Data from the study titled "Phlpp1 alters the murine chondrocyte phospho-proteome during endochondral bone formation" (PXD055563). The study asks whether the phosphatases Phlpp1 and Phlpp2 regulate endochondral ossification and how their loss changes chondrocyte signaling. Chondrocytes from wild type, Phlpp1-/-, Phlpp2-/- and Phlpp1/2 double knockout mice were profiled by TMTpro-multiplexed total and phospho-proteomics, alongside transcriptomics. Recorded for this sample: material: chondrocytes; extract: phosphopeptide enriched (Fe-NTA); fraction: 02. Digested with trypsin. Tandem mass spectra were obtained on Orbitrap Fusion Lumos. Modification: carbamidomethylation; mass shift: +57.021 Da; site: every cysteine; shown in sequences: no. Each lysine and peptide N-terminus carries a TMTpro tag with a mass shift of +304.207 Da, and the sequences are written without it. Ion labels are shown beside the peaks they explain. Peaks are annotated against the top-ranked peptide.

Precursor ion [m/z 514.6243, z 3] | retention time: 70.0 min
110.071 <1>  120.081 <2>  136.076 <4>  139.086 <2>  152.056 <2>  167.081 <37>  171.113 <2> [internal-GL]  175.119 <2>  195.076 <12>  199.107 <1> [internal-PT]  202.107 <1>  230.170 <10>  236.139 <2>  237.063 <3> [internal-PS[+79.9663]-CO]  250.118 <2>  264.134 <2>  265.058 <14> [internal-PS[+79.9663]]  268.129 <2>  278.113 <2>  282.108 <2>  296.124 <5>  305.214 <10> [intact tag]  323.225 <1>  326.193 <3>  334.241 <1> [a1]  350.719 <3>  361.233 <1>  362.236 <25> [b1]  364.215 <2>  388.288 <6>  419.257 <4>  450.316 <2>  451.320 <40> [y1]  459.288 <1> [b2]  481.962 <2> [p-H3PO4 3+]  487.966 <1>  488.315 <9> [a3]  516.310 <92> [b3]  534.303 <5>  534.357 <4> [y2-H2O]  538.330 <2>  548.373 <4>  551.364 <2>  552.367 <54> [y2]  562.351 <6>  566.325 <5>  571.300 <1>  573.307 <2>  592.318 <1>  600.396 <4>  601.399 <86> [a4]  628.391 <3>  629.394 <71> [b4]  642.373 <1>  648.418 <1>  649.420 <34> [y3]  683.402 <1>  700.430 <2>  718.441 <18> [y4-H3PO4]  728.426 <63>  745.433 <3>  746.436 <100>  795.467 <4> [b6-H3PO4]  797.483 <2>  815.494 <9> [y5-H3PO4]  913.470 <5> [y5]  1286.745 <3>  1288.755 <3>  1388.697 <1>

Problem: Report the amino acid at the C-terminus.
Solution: Lysine, i.e. K.

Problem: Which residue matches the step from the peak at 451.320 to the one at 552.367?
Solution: The step is 101.047; threonine (T) has residue mass 101.048 and matches it.

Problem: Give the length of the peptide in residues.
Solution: Residue count: 9.

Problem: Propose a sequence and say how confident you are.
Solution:
- GPGLPS[+79.9663]PTK	0.99

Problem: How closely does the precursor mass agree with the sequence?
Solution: Since the calculated m/z is 514.6243, the error works out to 0.0 ppm.

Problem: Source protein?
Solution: Rho GTPase-activating protein 31 (Arhgap31, A6X8Z5), residues 845 to 853.

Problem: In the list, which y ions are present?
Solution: y1, y2, y3 and y5.

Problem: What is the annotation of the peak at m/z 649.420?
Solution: The ion y3 gives the peak at m/z 649.420; it corresponds to the last 3 residues (PTK), charge 1+.